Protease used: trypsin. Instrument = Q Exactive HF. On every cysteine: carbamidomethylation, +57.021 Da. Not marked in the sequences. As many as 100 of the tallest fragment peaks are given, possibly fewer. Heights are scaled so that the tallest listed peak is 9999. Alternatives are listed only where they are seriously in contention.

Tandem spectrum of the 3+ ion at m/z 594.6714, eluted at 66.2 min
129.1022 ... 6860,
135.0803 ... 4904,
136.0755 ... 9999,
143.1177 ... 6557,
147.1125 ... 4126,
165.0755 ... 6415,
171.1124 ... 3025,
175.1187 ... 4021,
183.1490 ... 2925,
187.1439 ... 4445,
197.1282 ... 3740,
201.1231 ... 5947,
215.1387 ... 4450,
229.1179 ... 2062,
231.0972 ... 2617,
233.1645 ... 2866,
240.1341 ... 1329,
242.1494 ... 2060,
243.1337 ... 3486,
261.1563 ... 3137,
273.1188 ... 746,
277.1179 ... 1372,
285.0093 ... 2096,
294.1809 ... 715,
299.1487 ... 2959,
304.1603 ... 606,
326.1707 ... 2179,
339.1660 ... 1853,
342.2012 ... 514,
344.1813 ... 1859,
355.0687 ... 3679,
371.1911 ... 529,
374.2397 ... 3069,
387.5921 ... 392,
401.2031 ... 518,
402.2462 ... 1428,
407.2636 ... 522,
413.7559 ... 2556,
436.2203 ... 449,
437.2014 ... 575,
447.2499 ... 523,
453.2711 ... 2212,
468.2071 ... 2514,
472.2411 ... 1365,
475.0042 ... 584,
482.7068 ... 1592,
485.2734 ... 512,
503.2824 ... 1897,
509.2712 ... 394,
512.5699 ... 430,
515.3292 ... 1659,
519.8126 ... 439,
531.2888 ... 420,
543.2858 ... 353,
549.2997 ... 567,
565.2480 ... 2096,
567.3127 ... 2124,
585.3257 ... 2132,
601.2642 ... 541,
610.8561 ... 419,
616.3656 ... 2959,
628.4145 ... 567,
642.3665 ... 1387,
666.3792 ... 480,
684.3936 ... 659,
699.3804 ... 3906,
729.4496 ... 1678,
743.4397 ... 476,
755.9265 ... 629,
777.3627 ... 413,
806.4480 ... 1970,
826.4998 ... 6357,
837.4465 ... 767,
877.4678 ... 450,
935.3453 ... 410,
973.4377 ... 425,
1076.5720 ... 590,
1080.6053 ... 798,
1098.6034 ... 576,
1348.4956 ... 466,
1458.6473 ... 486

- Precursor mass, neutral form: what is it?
  Computed: 1780.992 Da. Method: (m/z − 1.00728) × 3.

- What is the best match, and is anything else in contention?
  QLTELVGNTPLLELNK - almost certain

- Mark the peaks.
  [(129.1022, "y(1)-H2O"), (147.1125, "y(1)"), (242.1494, "b(2)"), (261.1563, "y(2)"), (273.1188, "internal GNT"), (326.1707, "b(3)-NH3"), (342.2012, "internal ELV"), (344.1813, "internal LTE"), (374.2397, "y(3)"), (413.7559, "y(7)²⁺"), (453.2711, "internal PLLE"), (472.2411, "b(4)"), (485.2734, "y(4)-H2O"), (503.2824, "y(4)"), (567.3127, "b(5)-H2O"), (585.3257, "b(5)"), (616.3656, "y(5)"), (666.3792, "b(6)-H2O"), (684.3936, "b(6)"), (729.4496, "y(6)"), (826.4998, "y(7)"), (837.4465, "b(8)-H2O"), (1080.6053, "y(10)-H2O"), (1098.6034, "y(10)")]

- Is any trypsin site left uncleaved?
  No missed cleavages.